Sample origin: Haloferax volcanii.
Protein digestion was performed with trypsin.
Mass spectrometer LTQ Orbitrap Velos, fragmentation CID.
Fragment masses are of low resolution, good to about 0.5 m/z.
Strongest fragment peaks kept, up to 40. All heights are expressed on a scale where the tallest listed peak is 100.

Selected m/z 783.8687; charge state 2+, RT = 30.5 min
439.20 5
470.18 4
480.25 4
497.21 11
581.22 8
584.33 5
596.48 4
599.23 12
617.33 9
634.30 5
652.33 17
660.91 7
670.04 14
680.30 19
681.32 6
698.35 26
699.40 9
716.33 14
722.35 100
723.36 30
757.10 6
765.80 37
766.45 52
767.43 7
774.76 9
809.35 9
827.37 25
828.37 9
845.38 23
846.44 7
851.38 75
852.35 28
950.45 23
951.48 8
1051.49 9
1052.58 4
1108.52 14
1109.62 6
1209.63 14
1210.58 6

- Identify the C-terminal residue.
  The residue is arginine (R).

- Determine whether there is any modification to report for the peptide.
  No, none.

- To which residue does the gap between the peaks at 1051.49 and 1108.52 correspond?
  A difference of 57.03 is observed; it matches glycine (G), residue mass 57.02.

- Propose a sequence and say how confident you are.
  1) EVETGTVEPGETYR | 0.99

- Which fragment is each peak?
  - 439.20: y3
- 599.23: b6-18
- 617.33: b6
- 660.91: y12-18^2
- 670.04: y12^2
- 698.35: b7-18
- 699.40: b7-18 iso1
- 716.33: b7
- 722.35: y6
- 723.36: y6 iso1
- 774.76: parent-18^2
- 827.37: b8-18
- 828.37: b8-18 iso1
- 845.38: b8
- 846.44: b8 iso1
- 851.38: y7
- 852.35: y7 iso1
- 950.45: y8
- 951.48: y8 iso1
- 1051.49: y9
- 1052.58: y9 iso1
- 1108.52: y10
- 1109.62: y10 iso1
- 1209.63: y11
- 1210.58: y11 iso1

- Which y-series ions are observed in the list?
  y3, y6, y7, y8, y9, y10, y11 and y12.